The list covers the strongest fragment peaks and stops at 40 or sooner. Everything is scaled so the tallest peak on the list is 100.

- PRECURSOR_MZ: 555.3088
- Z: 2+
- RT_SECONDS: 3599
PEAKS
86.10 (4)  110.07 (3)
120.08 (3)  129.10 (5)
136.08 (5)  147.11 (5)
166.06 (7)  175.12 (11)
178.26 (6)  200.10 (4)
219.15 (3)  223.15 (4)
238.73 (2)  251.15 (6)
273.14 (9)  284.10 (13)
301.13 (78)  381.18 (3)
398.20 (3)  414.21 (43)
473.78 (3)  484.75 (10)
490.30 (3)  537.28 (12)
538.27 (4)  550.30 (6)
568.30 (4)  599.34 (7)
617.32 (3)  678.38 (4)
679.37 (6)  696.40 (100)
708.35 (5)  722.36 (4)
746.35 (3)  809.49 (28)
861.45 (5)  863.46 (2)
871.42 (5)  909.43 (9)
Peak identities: 86.10 imm. L/I, 110.07 imm. H, 129.10 y1-H2O, 136.08 imm. Y, 147.11 y1, 273.14 a2, 301.13 b2, 414.21 b3, 473.78 y8^2, 550.30 int(PPNLQ), 696.40 y6, 722.36 b6, 809.49 y7
Likeliest peptide: YHIPPNLQK (0.99)
Intensity explained: 67%
Neutral mass: 1108.603 Da
Residues the ladder does not order: P4-N6, L7-Q8

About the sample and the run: Recorded for this sample: organism: Saccharomyces cerevisiae. Digestion enzyme: trypsin. Dissociation method: HCD.